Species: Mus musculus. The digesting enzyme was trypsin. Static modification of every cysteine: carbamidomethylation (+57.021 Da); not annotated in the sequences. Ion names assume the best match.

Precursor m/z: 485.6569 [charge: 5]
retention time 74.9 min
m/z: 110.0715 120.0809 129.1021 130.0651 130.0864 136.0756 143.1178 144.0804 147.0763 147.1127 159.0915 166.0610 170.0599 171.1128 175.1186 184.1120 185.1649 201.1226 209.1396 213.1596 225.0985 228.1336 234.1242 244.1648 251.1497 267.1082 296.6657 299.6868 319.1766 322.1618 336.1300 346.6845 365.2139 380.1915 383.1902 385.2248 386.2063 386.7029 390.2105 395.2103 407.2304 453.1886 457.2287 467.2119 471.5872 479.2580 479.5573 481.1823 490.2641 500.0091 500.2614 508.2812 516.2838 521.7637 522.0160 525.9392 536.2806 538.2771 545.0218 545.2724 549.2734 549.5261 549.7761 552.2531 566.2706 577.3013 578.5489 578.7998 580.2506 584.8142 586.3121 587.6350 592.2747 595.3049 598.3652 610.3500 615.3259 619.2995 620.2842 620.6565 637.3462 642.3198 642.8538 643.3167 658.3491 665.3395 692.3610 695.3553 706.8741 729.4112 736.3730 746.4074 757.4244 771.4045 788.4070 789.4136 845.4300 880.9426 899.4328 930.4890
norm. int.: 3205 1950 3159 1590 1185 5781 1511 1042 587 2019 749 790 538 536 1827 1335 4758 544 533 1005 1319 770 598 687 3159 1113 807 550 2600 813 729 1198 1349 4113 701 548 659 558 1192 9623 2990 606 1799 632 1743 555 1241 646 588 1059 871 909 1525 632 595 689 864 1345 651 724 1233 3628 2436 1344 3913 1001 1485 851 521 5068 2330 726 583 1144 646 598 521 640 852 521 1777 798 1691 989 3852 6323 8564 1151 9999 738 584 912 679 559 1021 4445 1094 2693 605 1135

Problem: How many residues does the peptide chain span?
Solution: 20 residues.

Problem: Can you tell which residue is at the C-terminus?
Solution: Arginine (R).

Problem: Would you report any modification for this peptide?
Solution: No, nothing to report.

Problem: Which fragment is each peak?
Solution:
175.12: y1+ +R
516.28: y8++
584.81: y9++ +H
390.21: y9+++
658.35: y10++ +F
706.87: y11++ +P
471.59: y11+++
788.41: y12++ +Y
525.94: y12+++
845.43: y13++ +N
880.94: y14++ +A
587.64: y14+++
930.49: y15++ +V
620.66: y15+++
695.36: y17+++ +SH
213.16: b2+ +LV
185.16: a2+
110.07: immonium H
120.08: immonium F
136.08: immonium Y

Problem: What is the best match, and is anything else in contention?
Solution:
  LVQSHVANYPFHERPPTYLR (secure)
Probably co-isolated: IHEWVPPSTPYK (3+), giving y1+ 147.11, b2+ 251.15, b3+ 380.19, y3+ 407.23, b4+ 566.27, y5+ 595.30, b5+ 665.34, y6+ 692.36, y7+ 789.41